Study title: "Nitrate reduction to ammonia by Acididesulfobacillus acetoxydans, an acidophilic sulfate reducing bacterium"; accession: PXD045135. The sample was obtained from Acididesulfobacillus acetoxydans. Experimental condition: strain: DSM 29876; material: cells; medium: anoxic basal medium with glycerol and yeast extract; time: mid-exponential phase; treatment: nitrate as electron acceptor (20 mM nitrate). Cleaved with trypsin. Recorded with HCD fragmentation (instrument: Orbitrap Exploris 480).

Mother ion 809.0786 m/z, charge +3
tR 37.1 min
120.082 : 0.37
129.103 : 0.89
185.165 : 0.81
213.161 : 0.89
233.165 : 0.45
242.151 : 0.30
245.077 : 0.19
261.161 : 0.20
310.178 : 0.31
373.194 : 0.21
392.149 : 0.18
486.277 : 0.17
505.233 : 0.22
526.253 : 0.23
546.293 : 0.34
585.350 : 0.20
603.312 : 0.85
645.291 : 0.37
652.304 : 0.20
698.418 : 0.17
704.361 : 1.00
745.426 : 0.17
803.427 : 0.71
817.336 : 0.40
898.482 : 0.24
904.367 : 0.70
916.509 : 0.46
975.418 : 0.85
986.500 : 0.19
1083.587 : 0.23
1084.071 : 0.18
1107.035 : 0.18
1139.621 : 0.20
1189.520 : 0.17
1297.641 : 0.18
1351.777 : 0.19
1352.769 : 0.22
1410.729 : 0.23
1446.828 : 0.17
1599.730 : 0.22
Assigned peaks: 310.178: y2 +YK, 645.291: y5 +YGD, 817.336: y7 +GD, 904.367: y8 +S, 975.418: y9 +A, 1189.520: y11 +DV, 1599.730: y15, 1107.035: y20(2+), 213.161: b2 +VI, 585.350: b5 +LQM, 698.418: b6 +L, 1351.777: b12, 129.103: y1-H2O, 185.165: a2, 803.427: parent-NH3(3+), 373.194: LQM internal, 486.277: ILQM internal, 526.253: PAIED internal, 1352.769: b12 isotope
Proposed sequence: VILQMLKPAIEDVASGDYGDYK, probability 90%
PTMs: none
Chemical formula: C109H173N25O35S
Calculated monoisotopic mass: 2424.2247 Da
Error: -4.4 ppm
Matched intensity: 55%
Backbone bonds with an ion: 11 of 21
From protein: Ribonuclease 3 (rnc, A0A8S0VY80)
Precursor neutral mass: 2424.214 Da